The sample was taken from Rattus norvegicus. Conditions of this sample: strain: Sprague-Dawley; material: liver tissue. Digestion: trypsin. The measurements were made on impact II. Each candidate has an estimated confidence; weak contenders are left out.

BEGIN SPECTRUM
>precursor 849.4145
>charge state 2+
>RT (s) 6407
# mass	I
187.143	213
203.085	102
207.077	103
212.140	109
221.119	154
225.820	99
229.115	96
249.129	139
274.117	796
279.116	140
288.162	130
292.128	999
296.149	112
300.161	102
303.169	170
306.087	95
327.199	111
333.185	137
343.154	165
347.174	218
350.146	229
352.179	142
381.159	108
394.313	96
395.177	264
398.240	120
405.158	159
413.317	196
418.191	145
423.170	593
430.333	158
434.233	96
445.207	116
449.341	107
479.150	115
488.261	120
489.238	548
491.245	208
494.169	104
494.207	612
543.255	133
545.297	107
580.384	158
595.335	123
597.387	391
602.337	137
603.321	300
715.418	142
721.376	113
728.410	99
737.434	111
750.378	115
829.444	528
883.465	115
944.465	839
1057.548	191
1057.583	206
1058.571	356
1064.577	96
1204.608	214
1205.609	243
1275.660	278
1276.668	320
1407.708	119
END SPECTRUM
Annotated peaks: 489.238 y_4, 602.337 y_5, 715.418 y_6, 829.444 y_7, 944.465 y_8, 1057.548 y_9, 1204.608 y_10, 1275.660 y_11, 292.128 b_2, 423.170 b_3, 494.207 b_4, 274.117 b_2-18, 405.158 b_3-18, 395.177 a_3, 203.085 internal-MA, 229.115 internal-LD, 279.116 internal-FM, 1205.609 y_10 13C, 1276.668 y_11 13C
Match: (carb)-TFMAFLDNLLAENR
Est. probability: 90%
PTMs: carbamylation on the N-terminus; Formula: C75H116N20O23S; Mass error: -5.8 ppm